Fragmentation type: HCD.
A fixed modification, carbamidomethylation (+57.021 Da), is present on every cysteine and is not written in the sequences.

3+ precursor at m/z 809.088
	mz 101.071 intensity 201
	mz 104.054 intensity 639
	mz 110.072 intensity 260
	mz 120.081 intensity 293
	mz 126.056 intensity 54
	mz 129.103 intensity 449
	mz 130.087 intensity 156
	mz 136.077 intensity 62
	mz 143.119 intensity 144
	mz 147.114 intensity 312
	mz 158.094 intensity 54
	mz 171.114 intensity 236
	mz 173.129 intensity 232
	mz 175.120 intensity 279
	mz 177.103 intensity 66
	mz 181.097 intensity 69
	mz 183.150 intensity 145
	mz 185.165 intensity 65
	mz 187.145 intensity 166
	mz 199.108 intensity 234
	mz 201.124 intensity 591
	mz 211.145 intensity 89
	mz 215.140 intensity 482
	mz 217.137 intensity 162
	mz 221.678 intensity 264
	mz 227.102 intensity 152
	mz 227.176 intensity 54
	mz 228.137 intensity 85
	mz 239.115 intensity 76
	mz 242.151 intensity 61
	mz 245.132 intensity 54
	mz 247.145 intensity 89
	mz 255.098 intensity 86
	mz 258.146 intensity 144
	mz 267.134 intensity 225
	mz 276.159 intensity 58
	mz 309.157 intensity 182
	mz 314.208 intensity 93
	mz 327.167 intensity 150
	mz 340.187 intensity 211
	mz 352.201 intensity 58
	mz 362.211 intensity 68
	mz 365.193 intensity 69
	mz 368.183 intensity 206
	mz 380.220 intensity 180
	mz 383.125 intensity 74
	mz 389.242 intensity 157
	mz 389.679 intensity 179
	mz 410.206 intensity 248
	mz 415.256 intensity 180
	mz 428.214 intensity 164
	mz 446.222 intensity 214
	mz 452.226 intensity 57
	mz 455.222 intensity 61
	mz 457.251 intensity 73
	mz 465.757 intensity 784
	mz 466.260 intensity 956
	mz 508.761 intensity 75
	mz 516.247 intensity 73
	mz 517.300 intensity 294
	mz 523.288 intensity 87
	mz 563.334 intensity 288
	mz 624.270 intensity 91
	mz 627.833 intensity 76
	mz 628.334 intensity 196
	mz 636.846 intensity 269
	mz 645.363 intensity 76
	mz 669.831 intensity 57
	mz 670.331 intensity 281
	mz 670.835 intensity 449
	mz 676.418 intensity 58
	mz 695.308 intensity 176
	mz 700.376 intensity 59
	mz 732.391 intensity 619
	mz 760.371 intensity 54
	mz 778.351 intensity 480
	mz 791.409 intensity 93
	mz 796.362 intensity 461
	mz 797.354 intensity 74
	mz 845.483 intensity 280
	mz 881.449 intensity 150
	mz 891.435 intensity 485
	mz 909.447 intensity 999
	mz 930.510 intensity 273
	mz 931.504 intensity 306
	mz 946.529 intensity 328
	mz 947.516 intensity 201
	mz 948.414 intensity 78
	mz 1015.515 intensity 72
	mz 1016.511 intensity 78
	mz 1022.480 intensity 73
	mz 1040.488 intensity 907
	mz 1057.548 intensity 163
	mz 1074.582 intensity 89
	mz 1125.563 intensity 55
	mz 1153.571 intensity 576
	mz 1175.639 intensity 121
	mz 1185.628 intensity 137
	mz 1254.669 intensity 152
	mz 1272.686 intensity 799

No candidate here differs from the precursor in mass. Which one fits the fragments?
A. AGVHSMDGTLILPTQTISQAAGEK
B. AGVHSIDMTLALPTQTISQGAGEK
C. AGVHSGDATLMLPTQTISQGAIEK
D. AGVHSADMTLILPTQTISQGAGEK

Answer: C (AGVHSGDATLMLPTQTISQGAIEK). Matched b and y ions per candidate: 5 for A, 5 for B, 22 for C and 5 for D.

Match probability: 0.99
Assigned peaks: a2 101.071 | immonium M 104.054 | immonium H 110.072 | y1-H2O 129.103 | y1-NH3 130.087 | y1 147.114 | int PT-CO 171.114 | int IS-CO 173.129 | int PT-H2O 181.097 | int LP-CO 183.150 | int TL-CO 187.145 | int PT 199.108 | int IS 201.124 | int LP 211.145 | int TL 215.140 | int LM-CO 217.137 | b3 228.137 | int GAI 242.151 | int LM 245.132 | y2-H2O 258.146 | y2 276.159 | int PTQ-H2O 309.157 | int PTQ 327.167 | b4 365.193 | y3 389.242 | b9-H2O++ 389.679 | int PTQT 428.214 | b10-H2O++ 446.222 | b5 452.226 | b10++ 455.222 | y5 517.300 | b7 624.270 | y12-H2O++ 627.833 | y6-NH3 628.334 | y12++ 636.846 | y6 645.363 | b8 695.308 | y7 732.391 | b9-H2O 778.351 | b9 796.362 | y8 845.483 | a10 881.449 | b10-H2O 891.435 | b10 909.447 | y9 946.529 | b11-H2O 1022.480 | b11 1040.488 | y10-NH3 1057.548 | y10 1074.582 | b12 1153.571 | y11 1175.639 | y12-H2O 1254.669 | y12 1272.686